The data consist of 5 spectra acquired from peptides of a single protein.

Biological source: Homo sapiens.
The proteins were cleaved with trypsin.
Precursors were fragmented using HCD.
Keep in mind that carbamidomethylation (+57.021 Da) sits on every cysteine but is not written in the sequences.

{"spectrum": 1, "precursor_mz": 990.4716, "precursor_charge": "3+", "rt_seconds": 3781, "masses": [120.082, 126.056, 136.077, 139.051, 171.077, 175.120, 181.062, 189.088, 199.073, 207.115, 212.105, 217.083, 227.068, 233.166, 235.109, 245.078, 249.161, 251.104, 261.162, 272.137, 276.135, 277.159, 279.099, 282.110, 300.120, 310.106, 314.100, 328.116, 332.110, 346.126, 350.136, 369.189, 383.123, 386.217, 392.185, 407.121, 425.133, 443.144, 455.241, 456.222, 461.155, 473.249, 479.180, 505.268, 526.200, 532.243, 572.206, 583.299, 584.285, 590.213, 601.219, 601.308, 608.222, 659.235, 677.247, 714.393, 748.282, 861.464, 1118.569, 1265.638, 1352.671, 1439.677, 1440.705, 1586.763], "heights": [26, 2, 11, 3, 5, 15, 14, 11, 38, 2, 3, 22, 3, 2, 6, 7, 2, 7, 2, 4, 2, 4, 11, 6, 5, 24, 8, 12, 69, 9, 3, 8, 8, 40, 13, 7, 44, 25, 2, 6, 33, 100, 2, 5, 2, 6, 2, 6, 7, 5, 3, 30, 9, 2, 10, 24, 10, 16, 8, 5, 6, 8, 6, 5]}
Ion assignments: [(175.120, "y_1 +R"), (386.217, "y_3 +PN"), (473.249, "y_4 +S"), (601.308, "y_5 +Q"), (714.393, "y_6 +L"), (861.464, "y_7 +F"), (1118.569, "y_9 +QE"), (1265.638, "y_10 +F"), (1352.671, "y_11 +S"), (1586.763, "y_13 +FS"), (217.083, "b_2 +(ac)-SS"), (346.126, "b_3 +E"), (461.155, "b_4 +D"), (608.222, "b_5 +F"), (272.137, "y_2-17"), (369.189, "y_3-17"), (455.241, "y_4-18"), (456.222, "y_4-17"), (583.299, "y_5-18"), (584.285, "y_5-17"), (199.073, "b_2-18"), (328.116, "b_3-18"), (443.144, "b_4-18"), (590.213, "b_5-18"), (677.247, "b_6-18"), (748.282, "b_7-18"), (189.088, "a_2"), (207.115, "internal FS-28"), (212.105, "internal PN"), (227.068, "internal ED-18"), (233.166, "internal LF-28"), (235.109, "internal FS"), (245.078, "internal ED"), (249.161, "internal YL-28"), (251.104, "internal DY-28"), (261.162, "internal LF"), (276.135, "internal FQ"), (277.159, "internal YL"), (279.099, "internal DY"), (314.100, "internal SED-18"), (332.110, "internal SED"), (350.136, "internal DFS"), (392.185, "internal IDY"), (479.180, "internal SEDF"), (505.268, "internal IDYL"), (120.082, "Imm-F"), (136.077, "Imm-Y")]
Rank 1: (ac)-SSEDFSAIDYLLFSSFQEFLQSPNR (99%)

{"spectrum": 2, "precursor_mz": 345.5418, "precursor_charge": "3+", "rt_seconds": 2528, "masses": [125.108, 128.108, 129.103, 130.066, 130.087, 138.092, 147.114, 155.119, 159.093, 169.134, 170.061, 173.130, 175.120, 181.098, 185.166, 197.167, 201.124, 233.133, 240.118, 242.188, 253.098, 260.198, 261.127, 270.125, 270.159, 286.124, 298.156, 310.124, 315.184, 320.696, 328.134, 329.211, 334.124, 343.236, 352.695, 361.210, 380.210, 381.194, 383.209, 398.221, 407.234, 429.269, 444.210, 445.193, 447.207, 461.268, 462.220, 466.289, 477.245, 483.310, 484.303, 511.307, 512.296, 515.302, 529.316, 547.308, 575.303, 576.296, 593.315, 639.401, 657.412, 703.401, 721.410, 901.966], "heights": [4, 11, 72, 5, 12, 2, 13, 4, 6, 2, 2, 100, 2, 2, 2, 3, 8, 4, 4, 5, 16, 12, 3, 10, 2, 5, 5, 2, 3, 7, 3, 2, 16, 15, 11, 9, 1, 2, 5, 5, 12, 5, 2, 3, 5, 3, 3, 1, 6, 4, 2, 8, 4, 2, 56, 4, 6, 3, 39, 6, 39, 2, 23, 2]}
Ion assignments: [(147.114, "y_1 +K"), (260.198, "y_2 +I"), (407.234, "y_3 +M(ox)"), (593.315, "y_4 +W"), (721.410, "y_5 +K"), (361.210, "y_5^2"), (461.268, "y_7^2 +SI"), (201.124, "b_2 +LS"), (129.103, "y_1-18"), (130.087, "y_1-17"), (242.188, "y_2-18"), (343.236, "y_3-64"), (529.316, "y_4-64"), (575.303, "y_4-18"), (657.412, "y_5-64"), (329.211, "y_5-64^2"), (352.695, "y_5-17^2"), (429.269, "y_7-64^2"), (173.130, "a_2"), (447.207, "internal WM(ox)I"), (462.220, "internal KWM(ox)"), (515.302, "internal SIKW"), (159.093, "Imm-W")]
Rank 1: LSIKWM(ox)IK (99%)

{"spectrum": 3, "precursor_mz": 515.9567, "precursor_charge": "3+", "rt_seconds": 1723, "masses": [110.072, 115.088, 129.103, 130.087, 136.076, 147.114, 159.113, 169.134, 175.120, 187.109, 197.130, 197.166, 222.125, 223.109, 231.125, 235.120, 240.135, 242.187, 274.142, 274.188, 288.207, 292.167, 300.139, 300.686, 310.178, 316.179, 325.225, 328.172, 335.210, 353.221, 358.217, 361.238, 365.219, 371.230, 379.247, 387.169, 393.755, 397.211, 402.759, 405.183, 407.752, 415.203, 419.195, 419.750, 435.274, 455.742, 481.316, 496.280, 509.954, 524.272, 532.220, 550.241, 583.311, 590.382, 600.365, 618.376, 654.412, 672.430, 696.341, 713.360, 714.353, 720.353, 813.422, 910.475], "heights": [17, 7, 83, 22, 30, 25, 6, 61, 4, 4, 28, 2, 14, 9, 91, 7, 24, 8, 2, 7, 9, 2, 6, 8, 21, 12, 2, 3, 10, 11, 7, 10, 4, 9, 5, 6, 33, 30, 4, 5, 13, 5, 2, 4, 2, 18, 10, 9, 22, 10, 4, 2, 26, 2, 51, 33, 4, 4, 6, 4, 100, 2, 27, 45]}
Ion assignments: [(147.114, "y_1 +K"), (310.178, "y_2 +Y"), (397.211, "y_3 +S"), (496.280, "y_4 +V"), (583.311, "y_5 +S"), (714.353, "y_6 +M"), (813.422, "y_7 +V"), (910.475, "y_8 +P"), (455.742, "y_8^2"), (524.272, "y_9^2 +H"), (371.230, "b_3 +EKL"), (129.103, "y_1-18"), (130.087, "y_1-17"), (292.167, "y_2-18"), (696.341, "y_6-18"), (240.135, "b_2-18"), (353.221, "b_3-18"), (481.316, "b_4-18"), (618.376, "b_5-18"), (358.217, "b_6-18^2"), (407.752, "b_7-18^2"), (509.954, "parent-18^3"), (159.113, "internal SV-28"), (169.134, "internal PV-28"), (187.109, "internal SV"), (197.130, "internal PV"), (235.120, "internal HP"), (242.187, "internal KL"), (274.142, "internal SVS"), (328.172, "internal PVM"), (379.247, "internal LKH"), (405.183, "internal MSVS"), (415.203, "internal PVMS"), (110.072, "Imm-H"), (136.076, "Imm-Y")]
Rank 1: EKLKHPVMSVSYK (99%)

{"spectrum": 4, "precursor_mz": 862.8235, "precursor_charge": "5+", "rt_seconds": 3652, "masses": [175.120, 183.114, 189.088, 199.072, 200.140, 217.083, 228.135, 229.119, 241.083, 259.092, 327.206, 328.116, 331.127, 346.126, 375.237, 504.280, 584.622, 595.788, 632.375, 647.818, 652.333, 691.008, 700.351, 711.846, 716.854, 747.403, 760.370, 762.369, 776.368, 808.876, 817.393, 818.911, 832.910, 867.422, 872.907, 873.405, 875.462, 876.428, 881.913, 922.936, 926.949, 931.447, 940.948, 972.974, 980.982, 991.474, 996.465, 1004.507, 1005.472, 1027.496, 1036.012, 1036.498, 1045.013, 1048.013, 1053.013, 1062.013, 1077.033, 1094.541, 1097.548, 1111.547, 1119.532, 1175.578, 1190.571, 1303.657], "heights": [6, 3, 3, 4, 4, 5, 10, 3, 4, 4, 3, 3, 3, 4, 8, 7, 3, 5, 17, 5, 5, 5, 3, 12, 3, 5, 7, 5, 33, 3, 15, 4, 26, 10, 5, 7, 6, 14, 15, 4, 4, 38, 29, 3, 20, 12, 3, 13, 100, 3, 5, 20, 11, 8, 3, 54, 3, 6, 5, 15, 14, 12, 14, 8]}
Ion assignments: [(175.120, "y_1 +R"), (375.237, "y_3 +TV"), (504.280, "y_4 +E"), (632.375, "y_5 +K"), (747.403, "y_6 +D"), (875.462, "y_7 +Q"), (1004.507, "y_8 +E"), (1119.532, "y_9 +D"), (1190.571, "y_10 +A"), (595.788, "y_10^2"), (1303.657, "y_11 +L"), (652.333, "y_11^2"), (716.854, "y_12^2 +E"), (760.370, "y_13^2 +S"), (817.393, "y_14^2 +N"), (881.913, "y_15^2 +E"), (931.447, "y_16^2 +V"), (980.982, "y_17^2 +V"), (1045.013, "y_18^2 +Q"), (1094.541, "y_19^2 +V"), (700.351, "b_5"), (647.818, "b_10^2"), (711.846, "b_11^2 +Q"), (776.368, "b_12^2 +E"), (832.910, "b_13^2 +L"), (876.428, "b_14^2 +S"), (584.622, "b_14^3"), (940.948, "b_15^2 +E"), (1005.472, "b_16^2 +E"), (1062.013, "b_17^2 +L"), (1111.547, "b_18^2 +V"), (1175.578, "b_19^2 +Q"), (808.876, "y_14-17^2"), (872.907, "y_15-18^2"), (873.405, "y_15-17^2"), (922.936, "y_16-17^2"), (1036.012, "y_18-18^2"), (1036.498, "y_18-17^2"), (1027.496, "b_8-17"), (867.422, "b_14-18^2"), (996.465, "b_16-18^2"), (1053.013, "b_17-18^2"), (189.088, "internal ST"), (199.072, "internal SE-18"), (200.140, "internal VQ-28"), (217.083, "internal SE"), (228.135, "internal VQ"), (229.119, "internal VE"), (241.083, "internal EE-18"), (259.092, "internal EE"), (327.206, "internal VQV"), (328.116, "internal SEE-18"), (331.127, "internal ENS"), (346.126, "internal SEE")]
Rank 1: (ac)-MIRQERSTSYQELSEELVQVVENSELADEQDKETVR (99%)

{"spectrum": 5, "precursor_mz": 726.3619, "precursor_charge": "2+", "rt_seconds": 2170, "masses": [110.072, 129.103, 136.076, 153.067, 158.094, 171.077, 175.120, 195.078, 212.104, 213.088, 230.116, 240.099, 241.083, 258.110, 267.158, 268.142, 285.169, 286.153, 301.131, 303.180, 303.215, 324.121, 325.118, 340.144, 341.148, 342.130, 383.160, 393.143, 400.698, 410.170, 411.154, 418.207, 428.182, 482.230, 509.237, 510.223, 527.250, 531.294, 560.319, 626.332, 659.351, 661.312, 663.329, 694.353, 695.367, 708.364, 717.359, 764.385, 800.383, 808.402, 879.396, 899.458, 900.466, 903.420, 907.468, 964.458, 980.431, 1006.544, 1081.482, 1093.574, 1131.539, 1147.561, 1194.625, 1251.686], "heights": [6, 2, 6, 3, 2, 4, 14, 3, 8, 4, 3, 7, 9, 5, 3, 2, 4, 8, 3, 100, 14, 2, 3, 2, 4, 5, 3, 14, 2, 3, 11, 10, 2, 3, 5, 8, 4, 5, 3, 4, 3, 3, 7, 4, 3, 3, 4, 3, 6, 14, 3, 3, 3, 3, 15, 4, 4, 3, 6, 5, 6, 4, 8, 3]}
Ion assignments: [(175.120, "y_1 +R"), (303.180, "y_2 +Q"), (418.207, "y_3 +D"), (531.294, "y_4 +I"), (694.353, "y_5 +Y"), (808.402, "y_6 +N"), (907.468, "y_7 +V"), (1006.544, "y_8 +V"), (1093.574, "y_9 +S"), (1194.625, "y_10 +T"), (258.110, "b_2 +QE"), (158.094, "y_1-17"), (285.169, "y_2-18"), (286.153, "y_2-17"), (240.099, "b_2-18"), (241.083, "b_2-17"), (341.148, "b_3-18"), (342.130, "b_3-17"), (428.182, "b_4-18"), (527.250, "b_5-18"), (903.420, "b_8-18"), (1131.539, "b_10-18"), (230.116, "a_2"), (717.359, "parent-18^2"), (136.076, "Imm-Y")]
Rank 1: QETSVVNYIDQR (99%)

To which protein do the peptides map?
Proton-activated chloride channel (PACC1, Q9H813).

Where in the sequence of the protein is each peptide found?
MIRQERSTSYQELSEELVQVVENSELADEQDKETVR (1-36), EKLKHPVMSVSYK (94-106), SSEDFSAIDYLLFSSFQEFLQSPNR (192-216), QETSVVNYIDQR (260-271), LSIKWMIK (326-333).

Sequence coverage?
The coverage comes to 94 of 350 residues, or 27%.